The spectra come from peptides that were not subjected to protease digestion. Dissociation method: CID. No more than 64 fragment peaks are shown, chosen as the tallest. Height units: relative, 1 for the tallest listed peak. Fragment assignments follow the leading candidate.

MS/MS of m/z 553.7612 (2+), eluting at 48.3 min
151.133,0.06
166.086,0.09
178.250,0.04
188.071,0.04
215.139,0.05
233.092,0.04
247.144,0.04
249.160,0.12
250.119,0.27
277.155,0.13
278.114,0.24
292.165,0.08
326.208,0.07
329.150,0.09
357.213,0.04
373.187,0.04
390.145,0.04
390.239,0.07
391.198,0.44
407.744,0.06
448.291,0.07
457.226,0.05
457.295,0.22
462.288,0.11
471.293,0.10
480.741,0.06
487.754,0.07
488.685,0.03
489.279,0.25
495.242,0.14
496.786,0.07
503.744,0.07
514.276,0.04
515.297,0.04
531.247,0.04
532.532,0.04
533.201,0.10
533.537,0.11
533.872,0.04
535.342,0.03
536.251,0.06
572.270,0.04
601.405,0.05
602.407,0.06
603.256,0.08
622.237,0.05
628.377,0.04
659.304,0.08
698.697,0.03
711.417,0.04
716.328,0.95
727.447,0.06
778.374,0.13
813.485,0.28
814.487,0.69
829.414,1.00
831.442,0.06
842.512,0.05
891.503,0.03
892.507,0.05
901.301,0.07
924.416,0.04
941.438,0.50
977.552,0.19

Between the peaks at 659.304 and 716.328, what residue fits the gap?
The residue matching the gap of 57.024 is glycine (G), residue mass 57.021.

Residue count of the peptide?
A total of 9 residues.

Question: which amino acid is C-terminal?
Phenylalanine, i.e. F.

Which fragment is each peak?
y1 166.086
y2 329.150
y4 572.270
y5 659.304
y6 716.328
y7 829.414
b2 278.114
b3 391.198
b7 778.374
b8 941.438
b3-18 373.187
b8-17 924.416
a2 250.119
int YI-28 249.160
int YI 277.155
int KY 292.165

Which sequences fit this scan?
NYIGSDKYF, 0.99

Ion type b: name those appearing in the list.
b2, b3, b7 and b8.